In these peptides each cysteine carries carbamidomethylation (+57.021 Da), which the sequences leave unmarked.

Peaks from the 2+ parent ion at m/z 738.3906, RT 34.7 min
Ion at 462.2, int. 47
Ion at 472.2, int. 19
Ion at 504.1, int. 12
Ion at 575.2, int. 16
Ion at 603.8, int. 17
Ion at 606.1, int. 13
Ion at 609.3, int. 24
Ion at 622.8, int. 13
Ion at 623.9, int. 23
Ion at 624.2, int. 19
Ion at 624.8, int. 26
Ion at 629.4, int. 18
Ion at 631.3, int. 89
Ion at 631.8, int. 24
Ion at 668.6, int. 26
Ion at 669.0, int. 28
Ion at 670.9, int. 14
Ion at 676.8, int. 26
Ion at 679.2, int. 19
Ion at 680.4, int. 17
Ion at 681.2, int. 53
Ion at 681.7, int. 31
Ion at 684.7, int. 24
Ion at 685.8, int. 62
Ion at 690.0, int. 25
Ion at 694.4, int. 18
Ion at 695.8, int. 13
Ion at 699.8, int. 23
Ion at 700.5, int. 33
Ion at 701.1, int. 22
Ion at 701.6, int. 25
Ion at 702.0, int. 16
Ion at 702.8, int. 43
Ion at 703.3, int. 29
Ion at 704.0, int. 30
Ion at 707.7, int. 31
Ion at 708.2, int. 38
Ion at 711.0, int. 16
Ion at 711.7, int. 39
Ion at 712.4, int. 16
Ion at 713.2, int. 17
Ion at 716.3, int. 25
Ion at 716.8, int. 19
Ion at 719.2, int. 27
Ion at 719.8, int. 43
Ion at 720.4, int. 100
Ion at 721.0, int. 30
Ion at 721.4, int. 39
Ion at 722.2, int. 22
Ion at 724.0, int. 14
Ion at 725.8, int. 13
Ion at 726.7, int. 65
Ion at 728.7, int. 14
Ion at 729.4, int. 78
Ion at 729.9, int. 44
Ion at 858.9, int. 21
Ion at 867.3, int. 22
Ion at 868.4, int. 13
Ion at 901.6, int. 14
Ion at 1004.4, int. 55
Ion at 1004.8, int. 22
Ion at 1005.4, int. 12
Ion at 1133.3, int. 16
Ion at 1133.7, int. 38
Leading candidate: TLKEHEYIGMVR - 0.99
Precursor mass error: +4.3 ppm | Intensity explained: 23% | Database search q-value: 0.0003 | Protein's organism: Arabidopsis thaliana
Peak assignments: y_4 = 462.2; y_5 = 575.2; y_7 = 867.3; y_8 = 1004.4; y_9 = 1133.7; y_10^2 = 631.3; b_4 = 472.2; b_5 = 609.3; b_7 = 901.6; p-H2O^2 = 729.4; y_7 13C = 868.4

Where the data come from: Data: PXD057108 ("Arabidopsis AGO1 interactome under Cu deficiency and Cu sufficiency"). The sample analysed here came from Arabidopsis thaliana. Proteolysis: trypsin. Tandem mass spectra were obtained on Orbitrap Fusion by means of CID fragmentation. MS2 resolution: low (0.5 m/z tolerance).